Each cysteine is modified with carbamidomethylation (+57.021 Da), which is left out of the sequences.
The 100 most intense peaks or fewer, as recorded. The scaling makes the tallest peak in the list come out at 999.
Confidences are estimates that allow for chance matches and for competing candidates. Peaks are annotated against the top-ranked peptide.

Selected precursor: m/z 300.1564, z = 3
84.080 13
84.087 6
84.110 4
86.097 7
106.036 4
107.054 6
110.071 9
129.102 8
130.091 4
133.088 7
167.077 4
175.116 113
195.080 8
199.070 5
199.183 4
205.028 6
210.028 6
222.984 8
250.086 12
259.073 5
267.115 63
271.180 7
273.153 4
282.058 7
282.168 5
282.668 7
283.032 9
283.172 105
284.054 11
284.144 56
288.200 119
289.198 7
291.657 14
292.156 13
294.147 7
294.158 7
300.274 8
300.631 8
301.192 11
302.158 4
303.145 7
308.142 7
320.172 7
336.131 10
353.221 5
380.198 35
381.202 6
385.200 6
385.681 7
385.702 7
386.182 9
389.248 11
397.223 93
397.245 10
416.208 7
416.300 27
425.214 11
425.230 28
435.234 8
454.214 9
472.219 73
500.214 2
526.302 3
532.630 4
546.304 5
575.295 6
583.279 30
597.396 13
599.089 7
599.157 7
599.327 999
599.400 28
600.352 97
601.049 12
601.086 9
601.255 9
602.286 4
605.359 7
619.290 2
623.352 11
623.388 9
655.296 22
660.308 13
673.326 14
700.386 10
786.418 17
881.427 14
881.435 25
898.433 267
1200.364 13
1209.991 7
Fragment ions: 175.12 = y1 +R | 288.20 = y2 +L | 389.25 = y3 +T | 526.30 = y4 +H | 623.35 = y5 +P | 385.70 = y6++ +M(+15.99) | 271.18 = y2-NH3 | 605.36 = y5-H2O | 259.07 = b2-NH3 | 294.16 = parent-H2O+++ | 86.10 = immonium L/I | 110.07 = immonium H
Possible identities:
1) QM(+15.99)PHTLR, highly likely, 90%
Modifications: oxidation on M2; Formula: C37H63N13O11S; Cleavages seen: 6 of 6; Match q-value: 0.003; Neutral mass: 897.447 Da; Residues the ladder does not order: none

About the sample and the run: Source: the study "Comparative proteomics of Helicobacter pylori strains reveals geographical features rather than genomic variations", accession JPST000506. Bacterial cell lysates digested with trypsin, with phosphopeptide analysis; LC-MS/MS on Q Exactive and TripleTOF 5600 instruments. The sample: organism: Helicobacter pylori. Protein cleavage by trypsin.